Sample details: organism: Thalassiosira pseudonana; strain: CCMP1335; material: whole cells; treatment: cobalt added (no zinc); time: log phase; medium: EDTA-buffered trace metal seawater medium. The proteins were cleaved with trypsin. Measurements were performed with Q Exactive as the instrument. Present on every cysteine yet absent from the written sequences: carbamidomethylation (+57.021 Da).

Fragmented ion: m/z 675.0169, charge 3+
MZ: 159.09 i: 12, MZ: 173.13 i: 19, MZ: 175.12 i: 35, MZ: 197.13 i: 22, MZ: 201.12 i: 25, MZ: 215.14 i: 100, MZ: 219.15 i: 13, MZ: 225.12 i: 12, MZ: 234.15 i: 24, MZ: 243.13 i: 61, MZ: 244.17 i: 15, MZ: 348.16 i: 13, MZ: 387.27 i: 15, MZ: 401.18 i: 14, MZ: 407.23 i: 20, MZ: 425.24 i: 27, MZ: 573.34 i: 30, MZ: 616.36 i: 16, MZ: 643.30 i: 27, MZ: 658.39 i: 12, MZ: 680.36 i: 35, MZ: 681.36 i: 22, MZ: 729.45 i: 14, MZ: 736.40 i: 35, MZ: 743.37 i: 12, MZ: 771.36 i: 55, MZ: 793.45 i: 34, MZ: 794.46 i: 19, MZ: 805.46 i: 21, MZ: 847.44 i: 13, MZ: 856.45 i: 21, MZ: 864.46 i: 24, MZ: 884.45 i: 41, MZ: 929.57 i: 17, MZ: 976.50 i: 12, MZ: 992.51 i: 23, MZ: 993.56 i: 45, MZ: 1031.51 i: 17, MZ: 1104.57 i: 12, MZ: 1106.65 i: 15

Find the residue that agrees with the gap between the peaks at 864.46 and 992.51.
Here the gap is 128.05, a match for glutamine (Q) with its residue mass of 128.06.

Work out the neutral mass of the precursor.
That works out to 2022.029 Da: (m/z − 1.00728) × 3.

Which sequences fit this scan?
REDLEQLFQQYGELVR (confidence 99%)

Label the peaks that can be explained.
y1 (175.12) | y3 (387.27) | y5 (573.34) | y6 (736.40) | y7 (864.46) | y8 (992.51) | b3 (401.18) | b5 (643.30) | b6 (771.36) | b7 (884.45) | b8 (1031.51) | y7-NH3 (847.44) | a6 (743.37) | a7 (856.45)